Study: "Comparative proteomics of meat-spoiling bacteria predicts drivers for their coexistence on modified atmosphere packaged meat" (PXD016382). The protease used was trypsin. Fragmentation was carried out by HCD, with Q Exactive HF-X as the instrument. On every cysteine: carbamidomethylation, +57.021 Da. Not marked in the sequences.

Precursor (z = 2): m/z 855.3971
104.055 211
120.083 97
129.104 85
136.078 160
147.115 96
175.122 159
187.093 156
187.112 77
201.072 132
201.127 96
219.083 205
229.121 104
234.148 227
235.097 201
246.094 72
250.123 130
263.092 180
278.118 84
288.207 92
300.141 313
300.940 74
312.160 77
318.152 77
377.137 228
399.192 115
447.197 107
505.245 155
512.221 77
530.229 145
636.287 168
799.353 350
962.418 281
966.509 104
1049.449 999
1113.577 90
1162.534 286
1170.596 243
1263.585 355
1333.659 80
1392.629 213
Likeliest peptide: MSVETISYYMSNER, probability 90%
Chemical formula: C72H112N18O26S2
Precursor mass error: +21.0 ppm
Share of listed intensity explained: 63%
Protein match: MurR/RpiR family transcriptional regulator (BTBSAS_20054, A0A1D2K6E9)
Location: 201-214
Ion assignments:
104.055 211 M immonium
120.083 97 none
129.104 85 none
136.078 160 Y immonium
147.115 96 none
175.122 159 y1
187.093 156 none
187.112 77 internal SV
201.072 132 b2-H2O
201.127 96 internal IS
219.083 205 b2
229.121 104 internal VE
234.148 227 none
235.097 201 none
246.094 72 none
250.123 130 none
263.092 180 none
278.118 84 none
288.207 92 none
300.141 313 b3-H2O
300.940 74 none
312.160 77 none
318.152 77 b3
377.137 228 none
399.192 115 none
447.197 107 b4
505.245 155 y4
512.221 77 none
530.229 145 none
636.287 168 y5
799.353 350 y6
962.418 281 y7
966.509 104 none
1049.449 999 y8
1113.577 90 none
1162.534 286 y9
1170.596 243 none
1263.585 355 y10
1333.659 80 none
1392.629 213 y11